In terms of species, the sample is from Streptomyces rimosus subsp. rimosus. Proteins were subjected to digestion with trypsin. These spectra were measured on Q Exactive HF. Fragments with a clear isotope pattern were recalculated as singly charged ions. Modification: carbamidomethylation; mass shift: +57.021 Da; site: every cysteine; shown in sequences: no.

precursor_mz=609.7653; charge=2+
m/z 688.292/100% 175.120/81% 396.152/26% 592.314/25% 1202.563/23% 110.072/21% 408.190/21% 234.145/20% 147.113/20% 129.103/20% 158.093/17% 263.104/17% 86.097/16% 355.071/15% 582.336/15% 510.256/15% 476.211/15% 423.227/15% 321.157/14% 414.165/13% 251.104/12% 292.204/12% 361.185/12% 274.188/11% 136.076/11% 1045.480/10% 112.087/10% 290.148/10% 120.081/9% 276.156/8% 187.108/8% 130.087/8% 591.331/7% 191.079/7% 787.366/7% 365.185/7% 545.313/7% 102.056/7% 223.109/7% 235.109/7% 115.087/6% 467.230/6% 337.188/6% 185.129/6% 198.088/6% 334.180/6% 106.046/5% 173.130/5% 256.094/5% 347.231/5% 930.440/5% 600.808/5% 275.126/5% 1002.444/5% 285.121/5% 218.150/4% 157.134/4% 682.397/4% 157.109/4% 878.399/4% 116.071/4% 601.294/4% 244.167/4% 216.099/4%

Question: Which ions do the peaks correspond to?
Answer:
175.12	y1 +R
290.15	y2 +D
361.19	y3 +A
476.21	y4 +D
688.29	y6 +PD
787.37	y7 +V
1002.44	y10 +GGT
157.11	y1-H2O
158.09	y1-NH3
256.09	b3-H2O
414.17	b5-H2O
102.06	a1
198.09	int GGT-H2O
216.10	int GGT
112.09	R-NH3 immonium

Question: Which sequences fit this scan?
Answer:
1) ESGGTVPDDADR 0.99

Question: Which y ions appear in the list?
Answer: y1, y2, y3, y4, y6, y7 and y10.

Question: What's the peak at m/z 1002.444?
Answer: m/z 1002.444: y10, the last 10 residues (GGTVPDDADR), charge 1+.

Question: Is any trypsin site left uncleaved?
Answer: No missed cleavages.